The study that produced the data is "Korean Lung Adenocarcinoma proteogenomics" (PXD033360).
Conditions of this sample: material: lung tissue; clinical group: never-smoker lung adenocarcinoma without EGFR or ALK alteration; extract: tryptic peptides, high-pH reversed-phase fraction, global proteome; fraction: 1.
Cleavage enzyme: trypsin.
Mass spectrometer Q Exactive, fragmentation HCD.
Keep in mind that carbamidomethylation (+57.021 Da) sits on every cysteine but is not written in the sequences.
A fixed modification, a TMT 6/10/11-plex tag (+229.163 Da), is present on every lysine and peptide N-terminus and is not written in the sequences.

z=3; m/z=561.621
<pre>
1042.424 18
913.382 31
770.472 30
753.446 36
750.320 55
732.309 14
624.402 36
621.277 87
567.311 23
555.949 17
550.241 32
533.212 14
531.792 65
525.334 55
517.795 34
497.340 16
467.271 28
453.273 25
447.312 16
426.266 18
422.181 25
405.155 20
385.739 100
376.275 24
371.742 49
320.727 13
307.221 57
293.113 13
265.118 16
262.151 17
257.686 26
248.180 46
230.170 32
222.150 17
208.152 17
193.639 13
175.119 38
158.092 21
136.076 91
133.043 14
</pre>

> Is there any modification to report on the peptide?
No, none to report.

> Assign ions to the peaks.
{"y1 +R": 175.119, "y2 +S": 262.151, "y3 +C": 422.181, "y4 +Q": 550.241, "y5 +A": 621.277, "y6 +E": 750.320, "y7 +Y": 913.382, "y8 +E": 1042.424, "b1++ +R": 193.639, "b2++ +G": 222.150, "b5 +VVE": 770.472, "b5++": 385.739, "b6++ +Y": 467.271, "b7++ +E": 531.792, "b8++ +A": 567.311, "y1-NH3": 158.092, "y3-NH3": 405.155, "y4-NH3": 533.212, "y6-H2O": 732.309, "b2-NH3": 426.266, "b3-NH3": 525.334, "b4-NH3": 624.402, "b5-NH3": 753.446, "prec-NH3+++": 555.949, "internal EY-CO": 265.118, "internal EY": 293.113, "imm. C(cam)": 133.043, "imm. Y": 136.076, "whole tag": 230.170}

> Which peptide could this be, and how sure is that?
RGVVEYEAQCSR
Reliability: near certain, 99%
Not ruled out: n/a